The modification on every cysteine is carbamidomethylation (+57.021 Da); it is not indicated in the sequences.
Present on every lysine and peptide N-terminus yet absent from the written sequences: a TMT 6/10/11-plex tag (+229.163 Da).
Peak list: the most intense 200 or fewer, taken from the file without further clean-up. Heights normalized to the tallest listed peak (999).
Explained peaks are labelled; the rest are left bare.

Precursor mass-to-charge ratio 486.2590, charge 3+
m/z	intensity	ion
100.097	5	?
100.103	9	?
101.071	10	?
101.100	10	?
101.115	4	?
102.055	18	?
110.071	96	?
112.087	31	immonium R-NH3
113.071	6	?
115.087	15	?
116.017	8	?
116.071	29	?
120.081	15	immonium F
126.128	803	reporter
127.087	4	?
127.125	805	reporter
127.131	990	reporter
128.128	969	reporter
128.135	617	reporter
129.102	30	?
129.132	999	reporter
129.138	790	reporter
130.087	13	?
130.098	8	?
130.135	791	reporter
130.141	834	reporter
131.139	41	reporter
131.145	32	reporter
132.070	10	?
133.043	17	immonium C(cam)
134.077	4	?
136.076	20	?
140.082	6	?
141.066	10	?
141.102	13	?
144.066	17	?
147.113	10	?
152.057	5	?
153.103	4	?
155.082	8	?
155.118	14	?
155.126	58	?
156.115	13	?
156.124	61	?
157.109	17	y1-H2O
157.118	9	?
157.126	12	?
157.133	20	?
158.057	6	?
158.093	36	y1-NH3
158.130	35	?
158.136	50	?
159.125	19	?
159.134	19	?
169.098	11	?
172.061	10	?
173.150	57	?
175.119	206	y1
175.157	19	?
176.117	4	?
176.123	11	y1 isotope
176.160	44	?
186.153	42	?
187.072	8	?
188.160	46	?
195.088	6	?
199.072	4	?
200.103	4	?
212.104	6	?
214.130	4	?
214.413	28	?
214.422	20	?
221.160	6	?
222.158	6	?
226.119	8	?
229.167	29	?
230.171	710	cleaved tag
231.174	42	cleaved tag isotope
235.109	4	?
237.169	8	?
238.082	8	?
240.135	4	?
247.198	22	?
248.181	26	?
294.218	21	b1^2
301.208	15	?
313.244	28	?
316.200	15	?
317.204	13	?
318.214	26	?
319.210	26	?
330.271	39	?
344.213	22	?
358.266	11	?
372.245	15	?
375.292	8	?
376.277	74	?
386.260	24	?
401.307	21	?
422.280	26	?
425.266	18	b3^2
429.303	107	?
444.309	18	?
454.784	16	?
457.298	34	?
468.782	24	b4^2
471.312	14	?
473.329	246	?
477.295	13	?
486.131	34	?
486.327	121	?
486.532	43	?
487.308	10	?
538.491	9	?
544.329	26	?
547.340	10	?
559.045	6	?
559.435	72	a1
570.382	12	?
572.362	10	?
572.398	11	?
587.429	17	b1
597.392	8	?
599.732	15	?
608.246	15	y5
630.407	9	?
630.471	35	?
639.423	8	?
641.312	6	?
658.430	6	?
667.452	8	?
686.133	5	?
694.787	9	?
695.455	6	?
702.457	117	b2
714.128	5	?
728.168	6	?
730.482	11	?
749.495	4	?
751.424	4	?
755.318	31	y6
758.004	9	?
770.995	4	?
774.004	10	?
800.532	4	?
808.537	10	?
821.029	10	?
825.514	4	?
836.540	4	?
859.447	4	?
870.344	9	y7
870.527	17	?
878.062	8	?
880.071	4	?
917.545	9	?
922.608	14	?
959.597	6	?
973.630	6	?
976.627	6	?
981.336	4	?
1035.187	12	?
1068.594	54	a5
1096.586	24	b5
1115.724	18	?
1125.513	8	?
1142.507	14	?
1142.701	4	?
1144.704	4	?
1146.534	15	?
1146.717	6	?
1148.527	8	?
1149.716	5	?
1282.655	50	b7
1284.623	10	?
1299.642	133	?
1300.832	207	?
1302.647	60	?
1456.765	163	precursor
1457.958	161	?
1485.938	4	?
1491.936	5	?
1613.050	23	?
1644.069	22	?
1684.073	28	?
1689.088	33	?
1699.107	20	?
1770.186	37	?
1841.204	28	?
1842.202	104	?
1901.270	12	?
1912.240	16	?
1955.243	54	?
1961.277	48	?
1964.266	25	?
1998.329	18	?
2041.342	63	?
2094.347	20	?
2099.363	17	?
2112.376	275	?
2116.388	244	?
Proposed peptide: KDFSCADR
Estimated probability: 0.90
PTMs: only the fixed ones; Elemental formula: C56[13C]8H103N15[15N]2O19S; Monoisotopic mass: 1455.7546 Da; Precursor error: +0.4 ppm; Matched intensity: 69%; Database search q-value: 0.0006; Precursor neutral mass: 1455.755 Da; Residues whose order the peaks leave open: A6-D7

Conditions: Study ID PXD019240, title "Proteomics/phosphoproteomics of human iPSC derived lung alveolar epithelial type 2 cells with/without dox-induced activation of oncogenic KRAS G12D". Material from Homo sapiens was analysed. Sample details: strain: iPSC line with NKX2-1 GFP and SFTPC tdTomato reporters; material: iPSC-derived alveolar epithelial type 2 cells; genotype: doxycycline-inducible KRAS G12D in AAVS1; extract: whole proteome; tmt mix: doxycycline vs vehicle. The proteins had been digested by trypsin. Data acquired on Q Exactive HF-X. Fragment peaks have been charge-reduced to 1+ wherever their charge could be determined.